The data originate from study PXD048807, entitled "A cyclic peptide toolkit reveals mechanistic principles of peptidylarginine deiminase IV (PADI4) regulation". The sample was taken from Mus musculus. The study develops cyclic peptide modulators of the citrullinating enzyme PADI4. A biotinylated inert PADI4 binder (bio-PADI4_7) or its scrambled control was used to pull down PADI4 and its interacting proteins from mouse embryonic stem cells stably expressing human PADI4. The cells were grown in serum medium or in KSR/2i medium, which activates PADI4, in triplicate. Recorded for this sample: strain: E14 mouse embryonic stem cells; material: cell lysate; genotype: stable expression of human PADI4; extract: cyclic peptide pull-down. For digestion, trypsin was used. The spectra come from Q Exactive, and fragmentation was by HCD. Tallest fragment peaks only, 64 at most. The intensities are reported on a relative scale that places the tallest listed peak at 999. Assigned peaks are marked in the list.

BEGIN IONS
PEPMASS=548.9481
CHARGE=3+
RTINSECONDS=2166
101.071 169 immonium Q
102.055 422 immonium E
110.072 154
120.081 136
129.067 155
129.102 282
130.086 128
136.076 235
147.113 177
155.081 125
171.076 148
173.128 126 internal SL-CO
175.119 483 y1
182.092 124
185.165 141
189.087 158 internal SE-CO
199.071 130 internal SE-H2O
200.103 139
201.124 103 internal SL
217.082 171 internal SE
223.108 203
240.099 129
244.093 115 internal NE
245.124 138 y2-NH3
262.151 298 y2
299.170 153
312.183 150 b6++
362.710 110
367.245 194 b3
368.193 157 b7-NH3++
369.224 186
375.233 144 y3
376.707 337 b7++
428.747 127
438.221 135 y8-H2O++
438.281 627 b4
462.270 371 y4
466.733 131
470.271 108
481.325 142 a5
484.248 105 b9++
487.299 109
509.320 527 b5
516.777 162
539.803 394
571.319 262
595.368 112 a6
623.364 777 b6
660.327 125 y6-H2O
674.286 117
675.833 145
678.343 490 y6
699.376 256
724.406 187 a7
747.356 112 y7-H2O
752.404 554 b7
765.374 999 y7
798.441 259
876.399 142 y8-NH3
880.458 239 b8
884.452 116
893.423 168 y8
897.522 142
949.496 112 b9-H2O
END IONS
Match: RPLAANEQSESSLSR
Confidence: 0.99
Next best: none
Mods: none; Formula: C66H113N23O26; Monoisotopic mass: 1643.8227 Da; Mass error: -0.1 ppm; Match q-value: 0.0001; Source protein: Expressed sequence AU018091 (AU018091, E9PWS4); Residues: 66-80